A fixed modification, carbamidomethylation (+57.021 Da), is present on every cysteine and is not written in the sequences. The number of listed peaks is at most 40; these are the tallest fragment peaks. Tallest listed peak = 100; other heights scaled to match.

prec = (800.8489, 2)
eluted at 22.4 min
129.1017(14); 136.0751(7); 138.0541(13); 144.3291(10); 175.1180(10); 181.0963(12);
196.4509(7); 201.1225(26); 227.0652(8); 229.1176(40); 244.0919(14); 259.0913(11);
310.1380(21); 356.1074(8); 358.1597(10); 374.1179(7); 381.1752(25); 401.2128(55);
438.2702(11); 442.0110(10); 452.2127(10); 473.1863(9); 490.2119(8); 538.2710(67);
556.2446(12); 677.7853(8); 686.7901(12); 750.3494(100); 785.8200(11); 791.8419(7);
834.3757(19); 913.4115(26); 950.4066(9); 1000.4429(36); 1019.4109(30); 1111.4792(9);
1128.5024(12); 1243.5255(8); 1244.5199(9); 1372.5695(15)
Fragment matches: 175.1180 y1+ +R; 401.2128 y3+ +PE; 538.2710 y4+ +H; 750.3494 y6+ +PD; 913.4115 y7+ +Y; 1000.4429 y8+ +S; 1128.5024 y9+ +Q; 1243.5255 y10+ +D; 1372.5695 y11+ +E; 686.7901 y11++; 229.1176 b2+ +VE; 358.1597 b3+ +E; 473.1863 b4+ +D; 1111.4792 y9-NH3+; 556.2446 y9-NH3++; 677.7853 y11-H2O++; 201.1225 a2+; 791.8419 precursor-H2O++; 244.0919 DQ internal; 259.0913 EE internal; 356.1074 EED-H2O internal; 374.1179 EED internal; 136.0751 imm(Y); 1244.5199 y10+ isotope
Proposed peptide: VEEDQSYPDHPER
Est. probability: 0.99
PTMs: none | Chemical formula: C67H97N19O27 | Theoretical neutral mass: 1599.6801 Da | Bond coverage: 9 of 12

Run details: In terms of species, the sample is from Sparus aurata. The sample: material: skin mucus; treatment: hypoxia. Peptides were produced with trypsin as the protease. MS used: Q Exactive.